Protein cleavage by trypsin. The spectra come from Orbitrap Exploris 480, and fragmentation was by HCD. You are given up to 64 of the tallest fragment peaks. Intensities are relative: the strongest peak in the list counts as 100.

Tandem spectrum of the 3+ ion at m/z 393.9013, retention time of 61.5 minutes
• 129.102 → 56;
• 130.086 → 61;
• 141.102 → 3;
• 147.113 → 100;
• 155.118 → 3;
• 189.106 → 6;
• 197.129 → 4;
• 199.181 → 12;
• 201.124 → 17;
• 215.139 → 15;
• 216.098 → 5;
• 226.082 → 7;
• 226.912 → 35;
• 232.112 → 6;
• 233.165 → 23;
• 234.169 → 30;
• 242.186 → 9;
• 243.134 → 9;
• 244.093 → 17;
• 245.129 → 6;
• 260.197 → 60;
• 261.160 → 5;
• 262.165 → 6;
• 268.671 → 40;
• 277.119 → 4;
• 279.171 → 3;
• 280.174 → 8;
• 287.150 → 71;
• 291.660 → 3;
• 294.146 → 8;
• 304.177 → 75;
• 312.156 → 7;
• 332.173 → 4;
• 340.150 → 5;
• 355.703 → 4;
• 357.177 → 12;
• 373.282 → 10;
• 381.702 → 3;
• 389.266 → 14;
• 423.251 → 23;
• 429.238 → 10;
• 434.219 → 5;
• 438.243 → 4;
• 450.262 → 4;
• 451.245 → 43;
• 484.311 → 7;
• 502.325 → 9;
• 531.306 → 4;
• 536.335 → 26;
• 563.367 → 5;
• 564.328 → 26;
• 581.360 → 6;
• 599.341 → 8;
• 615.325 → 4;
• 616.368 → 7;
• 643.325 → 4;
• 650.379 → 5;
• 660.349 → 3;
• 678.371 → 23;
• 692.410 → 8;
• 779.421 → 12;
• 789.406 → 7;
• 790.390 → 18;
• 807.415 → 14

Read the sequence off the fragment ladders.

A precursor at m/z 393.9013 with charge 3+ means a neutral mass of 1178.682 Da.

y series, read from the C-terminus, beginning at water plus a proton (19.018):
y1 147.113: +128.095 = K
y2 260.197: +113.084 = L/I
y3 373.282: +113.085 = L/I
y4 502.325: +129.043 = E
y5 616.368: +114.043 = N
Gap between the last y ion and the whole peptide (MH+): 563.32 = a stretch that the mass alone does not identify

b series (read from the N-terminus; start 1.007, a proton):
b2 304.177: +303.170 = a gap, perhaps F + R
b3 451.245: +147.068 = F
b4 564.328: +113.083 = L/I
b5 678.371: +114.043 = N
b6 807.415: +129.044 = E
From: last b ion; to: whole peptide (MH+ - H2O); difference: 354.26 = a stretch that the mass alone does not identify

Sequence with mass gaps: <gap 303.170>FLNELLK. Mass does not tell L from I, so L stands for either.

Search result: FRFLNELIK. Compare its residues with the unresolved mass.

FR weighs 303.170, for the gap of 303.170.
Its calculated mass is 1178.681 Da, and the precursor gives 1178.682.

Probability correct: 99%
Interpreted peaks:
m/z 129.102: y1-H2O
m/z 130.086: y1-NH3
m/z 147.113: y1
m/z 215.139: internal EL-CO
m/z 216.098: internal NE-CO
m/z 226.082: internal NE-H2O
m/z 233.165: internal FL-CO
m/z 242.186: y2-H2O
m/z 243.134: internal EL
m/z 244.093: internal NE
m/z 260.197: y2
m/z 261.160: internal FL
m/z 287.150: b2-NH3
m/z 304.177: b2
m/z 357.177: internal LNE
m/z 373.282: y3
m/z 423.251: a3
m/z 434.219: b3-NH3
m/z 451.245: b3
m/z 484.311: y4-H2O
m/z 502.325: y4
m/z 531.306: internal RFLN
m/z 536.335: a4
m/z 564.328: b4
m/z 599.341: y5-NH3
m/z 616.368: y5
m/z 650.379: a5
m/z 678.371: b5
m/z 779.421: a6
m/z 789.406: b6-H2O
m/z 790.390: b6-NH3
m/z 807.415: b6